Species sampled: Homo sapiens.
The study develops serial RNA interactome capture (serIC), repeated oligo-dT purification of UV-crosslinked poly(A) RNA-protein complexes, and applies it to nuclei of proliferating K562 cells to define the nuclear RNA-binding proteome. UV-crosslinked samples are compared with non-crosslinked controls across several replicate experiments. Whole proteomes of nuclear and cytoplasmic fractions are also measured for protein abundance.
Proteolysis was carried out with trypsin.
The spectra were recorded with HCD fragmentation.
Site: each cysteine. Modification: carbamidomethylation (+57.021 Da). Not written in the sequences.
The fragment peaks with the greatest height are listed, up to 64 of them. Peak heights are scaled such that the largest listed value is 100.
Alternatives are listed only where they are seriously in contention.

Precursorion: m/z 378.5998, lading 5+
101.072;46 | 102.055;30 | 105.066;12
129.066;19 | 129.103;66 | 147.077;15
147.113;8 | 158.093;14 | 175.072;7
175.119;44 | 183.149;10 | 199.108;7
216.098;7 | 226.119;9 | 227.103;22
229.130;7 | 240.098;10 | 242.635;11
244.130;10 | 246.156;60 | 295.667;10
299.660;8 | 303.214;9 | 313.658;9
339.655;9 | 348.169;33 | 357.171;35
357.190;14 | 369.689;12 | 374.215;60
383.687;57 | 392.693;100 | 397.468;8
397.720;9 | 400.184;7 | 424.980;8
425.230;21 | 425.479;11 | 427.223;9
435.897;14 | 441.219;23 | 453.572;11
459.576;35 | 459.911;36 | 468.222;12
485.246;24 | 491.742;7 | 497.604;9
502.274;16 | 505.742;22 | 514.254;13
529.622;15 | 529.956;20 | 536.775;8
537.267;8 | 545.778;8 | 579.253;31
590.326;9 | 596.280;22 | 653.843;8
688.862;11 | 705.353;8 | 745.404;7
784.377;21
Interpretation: SSQPLASKQEKDGTEKR
Reliability: confident
Other possibilities: n/a
Modified residues: none | Chemical formula: C77H133N25O30 | Protein match: High mobility group protein HMG-I/HMG-Y (HMGA1, P17096) | Residues: 8-24 | Species: Homo sapiens | Residues whose order the peaks leave open: S7-K8, Q9-K11, G13-E15
Explained peaks: 101.072: immonium Q, 175.119: y1, 459.911: y12^3+ iso1, 459.576: y12^3+, 102.055: immonium E, 529.956: y14^3+ iso1, 147.077: a2, 529.622: y14^3+, 435.897: y11^3+, 158.093: y1-17, 688.862: y12^2+, 295.667: y5^2+, 590.326: y5, 303.214: y2, 537.267: y9-17^2+, 536.775: y9-18^2+, 545.778: y9^2+, 705.353: y6, 400.184: b4, 175.072: b2, 745.404: y13^2+